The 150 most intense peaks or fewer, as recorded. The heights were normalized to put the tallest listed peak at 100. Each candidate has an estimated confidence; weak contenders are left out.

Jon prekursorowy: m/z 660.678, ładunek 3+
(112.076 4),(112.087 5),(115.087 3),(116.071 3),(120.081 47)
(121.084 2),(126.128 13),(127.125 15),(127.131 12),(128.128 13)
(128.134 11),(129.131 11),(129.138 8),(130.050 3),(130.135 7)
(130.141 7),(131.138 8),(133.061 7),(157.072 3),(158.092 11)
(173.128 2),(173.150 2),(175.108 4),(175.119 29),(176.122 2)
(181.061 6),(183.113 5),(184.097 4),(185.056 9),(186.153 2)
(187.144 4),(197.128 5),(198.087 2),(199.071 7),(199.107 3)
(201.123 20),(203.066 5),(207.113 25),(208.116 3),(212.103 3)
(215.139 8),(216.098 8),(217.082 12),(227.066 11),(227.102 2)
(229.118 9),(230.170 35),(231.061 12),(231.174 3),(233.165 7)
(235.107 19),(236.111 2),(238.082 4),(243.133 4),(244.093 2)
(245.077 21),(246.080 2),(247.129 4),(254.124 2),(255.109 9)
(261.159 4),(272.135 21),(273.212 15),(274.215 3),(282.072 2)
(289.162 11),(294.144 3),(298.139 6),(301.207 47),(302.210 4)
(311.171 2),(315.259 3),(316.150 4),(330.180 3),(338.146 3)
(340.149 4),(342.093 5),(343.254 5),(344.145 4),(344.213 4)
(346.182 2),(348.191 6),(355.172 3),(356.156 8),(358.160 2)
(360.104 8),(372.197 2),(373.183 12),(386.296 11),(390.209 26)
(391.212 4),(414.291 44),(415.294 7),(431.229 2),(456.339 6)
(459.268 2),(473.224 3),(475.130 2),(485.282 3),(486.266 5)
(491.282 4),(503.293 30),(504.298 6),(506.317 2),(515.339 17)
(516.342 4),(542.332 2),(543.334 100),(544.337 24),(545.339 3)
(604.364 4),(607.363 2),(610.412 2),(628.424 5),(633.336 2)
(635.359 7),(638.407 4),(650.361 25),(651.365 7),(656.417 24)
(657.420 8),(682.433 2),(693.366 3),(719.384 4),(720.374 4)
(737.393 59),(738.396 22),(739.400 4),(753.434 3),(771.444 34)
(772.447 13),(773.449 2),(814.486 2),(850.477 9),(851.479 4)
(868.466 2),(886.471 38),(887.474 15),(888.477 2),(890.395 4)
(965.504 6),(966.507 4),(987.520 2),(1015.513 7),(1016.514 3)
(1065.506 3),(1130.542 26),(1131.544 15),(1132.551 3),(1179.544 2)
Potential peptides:
#1 (+229.16)-ALELDDEDISFLTNR | 99%
Molecular formula: C83[13C]4H139N20[15N]O31
Calculated monoisotopic mass: 1979.0050 Da
Bonds covered: 14 of 14
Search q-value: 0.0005
Assigned peaks: 543.334 b3, 737.393 y6, 120.081 imm. F, 301.207 b1, 414.291 b2, 886.471 b6, 230.170 whole tag, 771.444 b5, 503.293 y4, 175.119 y1, 390.209 y3, 1130.542 b8, 207.113 internal SF-CO, 650.361 y5, 656.417 b4, 544.337 b3 isotope, 738.396 y6 isotope, 245.077 internal DE, 272.135 y2-NH3, 201.123 internal IS, 235.107 internal SF, 515.339 a3, 887.474 b6 isotope, 273.212 a1, 127.125 reporter ion, 1131.544 b8 isotope, 128.128 reporter ion, 126.128 reporter ion, 772.447 b5 isotope, 373.183 y3-NH3, 231.061 internal DD, 127.131 reporter ion, 217.082 internal DE-CO, 289.162 y2, 386.296 a2, 158.092 y1-NH3, 227.066 internal DE-H2O, 128.134 reporter ion, 129.131 reporter ion, 229.118 internal LD, 850.477 y7, 216.098 internal TN, 129.138 reporter ion, 215.139 internal LT, 657.420 b4 isotope, 360.104 internal DDE, 131.138 reporter ion, 651.365 y5 isotope, 130.135 reporter ion, 415.294 b2 isotope, 1015.513 b7, 233.165 internal FL-CO, 130.141 reporter ion, 965.504 y8, 348.191 internal ISF, 504.298 y4 isotope, 298.139 internal DIS-H2O, 112.087 imm. R-NH3, 628.424 a4, 342.093 internal DDE-H2O, 486.266 y4-NH3, 183.113 internal IS-H2O, 203.066 internal DD-CO, 197.128 internal LT-H2O, 340.149 internal ELD-H2O, 851.479 y7 isotope, 316.150 internal DIS, 302.210 b1 isotope, 719.384 y6-H2O, 243.133 internal LE, 516.342 a3 isotope, 739.400 y6 2nd isotope, 720.374 y6-NH3, 261.159 internal FL, 391.212 y3 isotope, 638.407 b4-H2O, 344.145 internal LDD, 966.507 y8 isotope, 187.144 internal LT-CO, 1132.551 b8 2nd isotope, 485.282 y4-H2O, 545.339 b3 2nd isotope, 330.180 internal ISF-H2O, 274.215 a1 isotope, 753.434 b5-H2O, 208.116 internal SF-CO isotope, 1016.514 b7 isotope, 231.174 whole tag isotope, 372.197 y3-H2O, 773.449 b5 2nd isotope, 121.084 imm. F isotope, 358.160 internal ELD, 868.466 b6-H2O, 633.336 y5-NH3, 246.080 internal DE isotope, 236.111 internal SF isotope, 888.477 b6 2nd isotope, 987.520 a7, 475.130 internal DDED, 198.087 internal TN-H2O, 173.128 internal IS-CO, 176.122 y1 isotope

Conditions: The sample was sourced from Lathyrus oleraceus subsp. oleraceus. Experimental condition: material: seed protein isolate. The protease here was trypsin. Instrument = Q Exactive; fragmentation = HCD.